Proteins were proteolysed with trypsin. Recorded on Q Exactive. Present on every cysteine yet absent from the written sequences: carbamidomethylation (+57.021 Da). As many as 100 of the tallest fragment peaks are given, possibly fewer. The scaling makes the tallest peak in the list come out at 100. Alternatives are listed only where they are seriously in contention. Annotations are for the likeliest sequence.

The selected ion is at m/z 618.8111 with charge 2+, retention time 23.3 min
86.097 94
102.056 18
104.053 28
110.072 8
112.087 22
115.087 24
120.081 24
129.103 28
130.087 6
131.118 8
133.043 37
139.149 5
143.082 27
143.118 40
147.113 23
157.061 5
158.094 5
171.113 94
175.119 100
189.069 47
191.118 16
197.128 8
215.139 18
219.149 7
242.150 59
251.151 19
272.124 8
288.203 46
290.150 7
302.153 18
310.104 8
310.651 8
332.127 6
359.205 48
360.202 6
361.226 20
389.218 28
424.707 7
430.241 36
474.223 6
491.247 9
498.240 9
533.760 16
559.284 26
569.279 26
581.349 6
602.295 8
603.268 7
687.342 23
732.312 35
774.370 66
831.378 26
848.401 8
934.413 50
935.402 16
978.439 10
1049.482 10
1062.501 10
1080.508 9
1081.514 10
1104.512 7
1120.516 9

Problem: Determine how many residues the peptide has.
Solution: 10 residues.

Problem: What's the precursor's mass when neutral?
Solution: Computed: 1235.608 Da. Method: (m/z − 1.00728) × 2.

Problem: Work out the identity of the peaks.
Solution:
  102.056 E immonium
  112.087 R-NH3 immonium
  120.081 F immonium
  133.043 C(cam) immonium
  143.118 a2
  158.094 y1-NH3
  171.113 b2
  175.119 y1
  242.150 b3
  290.150 internal AAF
  361.226 a4
  389.218 b4
  424.707 y6++
  474.223 y3-NH3
  491.247 y3
  498.240 y7++
  533.760 y8++
  569.279 y9++
  603.268 y4-NH3
  732.312 y5-NH3
  831.378 y6-NH3
  848.401 y6
  978.439 y7-NH3
  1049.482 y8-NH3
  1062.501 b9
  1120.516 y9-NH3

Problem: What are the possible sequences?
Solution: VAAFVEECRR (very high)
Further peaks fit a co-eluting peptide: MGLCSQEAPSR (2+), giving b2 189.069, b3 302.153, y3 359.205, y4 430.241, y5 559.284, y6 687.342, y7 774.370, y10 1104.512